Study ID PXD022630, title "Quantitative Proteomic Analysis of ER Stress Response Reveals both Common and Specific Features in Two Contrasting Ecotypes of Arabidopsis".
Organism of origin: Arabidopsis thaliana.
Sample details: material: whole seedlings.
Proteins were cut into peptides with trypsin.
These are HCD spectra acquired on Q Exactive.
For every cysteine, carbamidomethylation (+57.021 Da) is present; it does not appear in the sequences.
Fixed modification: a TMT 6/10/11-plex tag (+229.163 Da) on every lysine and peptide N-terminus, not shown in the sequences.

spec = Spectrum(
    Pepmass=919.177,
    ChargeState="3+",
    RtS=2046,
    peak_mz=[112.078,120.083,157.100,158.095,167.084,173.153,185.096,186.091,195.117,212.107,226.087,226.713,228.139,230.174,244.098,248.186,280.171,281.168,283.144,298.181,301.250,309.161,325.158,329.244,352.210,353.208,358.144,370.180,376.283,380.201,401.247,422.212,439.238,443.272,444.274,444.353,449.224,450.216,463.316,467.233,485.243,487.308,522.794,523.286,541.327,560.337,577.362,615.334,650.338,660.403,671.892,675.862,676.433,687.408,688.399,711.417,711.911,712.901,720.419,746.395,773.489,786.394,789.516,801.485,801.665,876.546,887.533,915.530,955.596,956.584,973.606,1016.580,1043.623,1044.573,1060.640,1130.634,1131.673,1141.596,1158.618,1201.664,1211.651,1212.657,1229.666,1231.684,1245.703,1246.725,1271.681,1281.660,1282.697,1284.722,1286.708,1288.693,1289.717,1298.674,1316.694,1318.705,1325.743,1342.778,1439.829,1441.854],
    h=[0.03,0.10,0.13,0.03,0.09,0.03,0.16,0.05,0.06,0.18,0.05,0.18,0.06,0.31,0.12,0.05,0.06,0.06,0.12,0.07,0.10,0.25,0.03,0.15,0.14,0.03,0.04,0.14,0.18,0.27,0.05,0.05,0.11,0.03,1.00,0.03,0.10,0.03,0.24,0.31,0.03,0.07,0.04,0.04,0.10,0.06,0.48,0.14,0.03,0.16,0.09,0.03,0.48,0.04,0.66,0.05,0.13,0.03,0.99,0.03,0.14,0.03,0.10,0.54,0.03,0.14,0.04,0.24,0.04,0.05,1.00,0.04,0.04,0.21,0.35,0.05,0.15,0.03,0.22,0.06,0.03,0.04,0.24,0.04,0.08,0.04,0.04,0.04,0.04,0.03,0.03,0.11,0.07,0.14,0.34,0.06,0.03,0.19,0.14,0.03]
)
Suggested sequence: VDPFLNENASPPNASPSIVNSK - very strong, 99%
Modified residues: only the fixed ones
Formula: C116[13C]8H197N29[15N]2O39
Theoretical neutral mass: 2754.4594 Da
Matched intensity: 86%
Bonds covered: 20 of 21
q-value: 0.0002
Neutral mass: 2754.509 Da
Residues the ladder does not order: P12-N13
Peak identities: 376.283 -> y1, 463.316 -> y2, 577.362 -> y3, 676.433 -> y4, 789.516 -> y5, 876.546 -> y6, 973.606 -> y7, 487.308 -> y7^2, 1060.640 -> y8, 1131.673 -> y9, 1342.778 -> y11, 671.892 -> y11^2, 1439.829 -> y12, 720.419 -> y12^2, 329.244 -> b1, 444.274 -> b2, 541.327 -> b3, 688.399 -> b4, 801.485 -> b5, 915.530 -> b6, 1044.573 -> b7, 1158.618 -> b8, 1229.666 -> b9, 1316.694 -> b10, 560.337 -> y3-NH3, 955.596 -> y7-H2O, 956.584 -> y7-NH3, 1325.743 -> y11-NH3, 711.417 -> y12-H2O^2, 711.911 -> y12-NH3^2, 1141.596 -> b8-NH3, 1211.651 -> b9-H2O, 1298.674 -> b10-H2O, 301.250 -> a1, 660.403 -> a4, 773.489 -> a5, 887.533 -> a6, 1016.580 -> a7, 1130.634 -> a8, 1201.664 -> a9, 1288.693 -> a10, 157.100 -> int SP-CO, 158.095 -> int NA-CO, 167.084 -> int SP-H2O, 185.096 -> int SP, 186.091 -> int NA, 195.117 -> int PP, 212.107 -> int PN, 226.087 -> int NE-H2O, 228.139 -> int LN, 244.098 -> int NE, 280.171 -> int PSI-H2O, 283.144 -> int PNA, 298.181 -> int PSI, 309.161 -> int PPN, 358.144 -> int NEN, 370.180 -> int NASP, 380.201 -> int PPNA, 467.233 -> int PPNAS, 120.083 -> immonium F, 230.174 -> intact tag, 1212.657 -> b9-H2O 13C, 1289.717 -> a10 13C